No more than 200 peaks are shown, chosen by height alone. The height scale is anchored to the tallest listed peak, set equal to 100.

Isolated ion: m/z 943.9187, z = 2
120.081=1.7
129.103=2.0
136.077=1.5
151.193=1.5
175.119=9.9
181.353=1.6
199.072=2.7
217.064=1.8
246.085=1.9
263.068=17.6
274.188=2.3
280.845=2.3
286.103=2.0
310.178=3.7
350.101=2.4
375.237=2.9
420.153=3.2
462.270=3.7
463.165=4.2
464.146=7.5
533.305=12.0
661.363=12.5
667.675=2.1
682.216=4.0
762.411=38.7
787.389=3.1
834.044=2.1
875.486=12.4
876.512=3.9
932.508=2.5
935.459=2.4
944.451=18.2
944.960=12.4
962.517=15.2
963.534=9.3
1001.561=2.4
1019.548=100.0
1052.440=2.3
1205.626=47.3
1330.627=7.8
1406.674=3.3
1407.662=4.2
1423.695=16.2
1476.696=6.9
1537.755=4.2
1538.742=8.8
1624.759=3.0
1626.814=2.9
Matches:
* M[Oxidation]DSNW[Dioxidation]WGSITQASTVR, 0.90
Chemical formula: C79H119N23O29S; Monoisotopic mass: 1885.8265 Da; Error: -1.9 ppm; Matched intensity: 74%; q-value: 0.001; Measured neutral mass: 1885.823 Da; Residues whose order the peaks leave open: M1-D2
Ion assignments:
mz,ion
1019.548,y10
1205.626,y11
762.411,y7
263.068,b2
1423.695,y12
962.517,y9
661.363,y6
875.486,y8
533.305,y5
175.119,y1
464.146,b4
1537.755,y13
682.216,b5
462.270,y4
1406.674,y12-NH3
420.153,SNW[Dioxidation] internal
1624.759,y14
375.237,y3
199.072,b2-CH4SO
350.101,b3
274.188,y2
286.103,b3-CH4SO

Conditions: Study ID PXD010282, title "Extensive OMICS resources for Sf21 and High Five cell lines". The study's record names Spodoptera frugiperda and Trichoplusia ni. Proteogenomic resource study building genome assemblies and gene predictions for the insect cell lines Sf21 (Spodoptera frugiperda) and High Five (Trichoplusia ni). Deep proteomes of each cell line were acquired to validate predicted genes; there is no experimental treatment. Sample conditions: strain: High Five; material: cells; extract: tryptic peptides, high pH reversed-phase prefractionated; method: MaxQuant Andromeda peak list, HCD FTMS. The protein sample was treated with trypsin for digestion. Fragments with a clear isotope pattern were recalculated as singly charged ions.